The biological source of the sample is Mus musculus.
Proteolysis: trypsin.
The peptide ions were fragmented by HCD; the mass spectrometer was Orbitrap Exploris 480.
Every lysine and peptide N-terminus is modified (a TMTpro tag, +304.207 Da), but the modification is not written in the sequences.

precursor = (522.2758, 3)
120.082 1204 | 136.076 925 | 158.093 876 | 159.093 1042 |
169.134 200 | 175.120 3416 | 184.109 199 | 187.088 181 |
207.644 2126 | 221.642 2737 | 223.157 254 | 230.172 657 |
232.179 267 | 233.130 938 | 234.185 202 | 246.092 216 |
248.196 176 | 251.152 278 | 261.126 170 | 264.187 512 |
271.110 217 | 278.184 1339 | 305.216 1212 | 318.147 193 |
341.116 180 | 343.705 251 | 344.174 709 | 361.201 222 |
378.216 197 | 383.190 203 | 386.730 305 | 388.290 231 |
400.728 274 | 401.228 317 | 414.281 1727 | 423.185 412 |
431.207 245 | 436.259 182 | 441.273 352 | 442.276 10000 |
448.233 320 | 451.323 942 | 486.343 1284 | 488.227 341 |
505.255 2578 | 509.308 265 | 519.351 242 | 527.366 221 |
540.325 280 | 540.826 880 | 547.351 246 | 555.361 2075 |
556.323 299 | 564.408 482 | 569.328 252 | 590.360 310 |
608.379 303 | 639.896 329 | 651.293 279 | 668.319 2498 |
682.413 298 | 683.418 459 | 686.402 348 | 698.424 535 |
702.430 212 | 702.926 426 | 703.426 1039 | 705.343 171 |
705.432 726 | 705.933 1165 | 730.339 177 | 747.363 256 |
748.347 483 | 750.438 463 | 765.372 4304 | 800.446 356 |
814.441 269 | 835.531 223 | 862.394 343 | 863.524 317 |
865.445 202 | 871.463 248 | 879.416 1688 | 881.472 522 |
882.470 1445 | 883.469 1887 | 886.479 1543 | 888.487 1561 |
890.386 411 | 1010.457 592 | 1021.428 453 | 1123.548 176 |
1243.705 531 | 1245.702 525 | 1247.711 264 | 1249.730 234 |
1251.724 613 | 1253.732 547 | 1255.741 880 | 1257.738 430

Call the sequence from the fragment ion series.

The neutral mass is 1563.806 Da for the 3+ precursor at m/z 522.2758.

y ladder, read from the C-terminal end, beginning with water plus a proton (19.018):
y1 175.120: +156.102 = R
y2 361.201: +186.081 = W
y3 448.233: +87.032 = S
y4 505.255: +57.022 = G
y5 668.319: +163.064 = Y
y6 765.372: +97.053 = P
y7 879.416: +114.044 = N
y8 1010.457: +131.041 = M
y9 1123.548: +113.091 = L/I
MH+ exceeds the last y ion by 441.26, corresponding to H with the terminal +304.21

Take a proton (1.007) as the start and read the b series from the N-terminus:
b1 442.276: +441.269 = H with the terminal +304.21
b2 555.361: +113.085 = L/I
b3 686.402: +131.041 = M
b4 800.446: +114.044 = N

Match = HLMNPYGSWR, mass (calc.) = 1563.794 Da. Note that the steps do not separate L from I.

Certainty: 99%
Fragment assignments: 442.276 b1 | 765.372 y6 | 175.120 y1 | 221.642 b1 2+ | 505.255 y4 | 668.319 y5 | 555.361 b2 | 414.281 a1 | 879.416 y7 | 278.184 b2 2+ | 305.216 intact tag | 159.093 imm(W) | 233.130 int. PY-CO | 136.076 imm(Y) | 158.093 y1-NH3 | 344.174 y2-NH3 | 1010.457 y8 | 748.347 y6-NH3 | 800.446 b4 | 686.402 b3 | 862.394 y7-NH3 | 488.227 y4-NH3 | 448.233 y3 | 651.293 y5-NH3 | 400.728 b4 2+ | 747.363 y6-H2O | 343.705 b3 2+ | 431.207 y3-NH3 | 361.201 y2 | 527.366 a2 | 246.092 int. MN | 383.190 y6 2+ | 318.147 int. PYG | 1123.548 y9 | 261.126 int. PY